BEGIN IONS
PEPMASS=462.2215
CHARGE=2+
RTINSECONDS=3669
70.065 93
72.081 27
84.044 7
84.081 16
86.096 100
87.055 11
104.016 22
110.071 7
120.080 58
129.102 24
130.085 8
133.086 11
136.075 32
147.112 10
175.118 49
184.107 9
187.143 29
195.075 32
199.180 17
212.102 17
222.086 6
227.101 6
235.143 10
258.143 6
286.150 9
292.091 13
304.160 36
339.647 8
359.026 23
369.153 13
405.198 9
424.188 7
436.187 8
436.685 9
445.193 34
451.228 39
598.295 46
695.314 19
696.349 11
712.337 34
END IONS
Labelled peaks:
* 175.118 = y1 +R
* 304.160 = y2 +E
* 451.228 = y3 +F
* 598.295 = y4 +F
* 712.337 = y5 +N
* 405.198 = y6^2 +P
* 212.102 = b2 +NP
* 286.150 = y2-H2O
* 695.314 = y5-NH3
* 195.075 = b2-NH3
* 87.055 = a1
* 184.107 = a2
* 424.188 = internal FFE
* 70.065 = immonium P
* 84.044 = immonium E-H2O
* 120.080 = immonium F
Proposed peptide: NPNFFER
Probability: 0.99
Theoretical neutral mass: 922.4297 Da; Error: -1.4 ppm; Explained intensity: 51%; Backbone bonds with an ion: 6 of 6; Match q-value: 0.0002; Measured neutral mass: 922.428 Da; Stretches of unproven order: none

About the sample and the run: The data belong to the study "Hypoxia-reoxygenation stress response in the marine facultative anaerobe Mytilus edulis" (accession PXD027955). The sample analysed here came from Mytilus edulis. Sample details: material: digestive gland mitochondria; extract: phosphoprotein enrichment; treatment: hypoxia-reoxygenation (10 min anoxia, 15 min reoxygenation). The digestion used trypsin. Acquired on Q Exactive.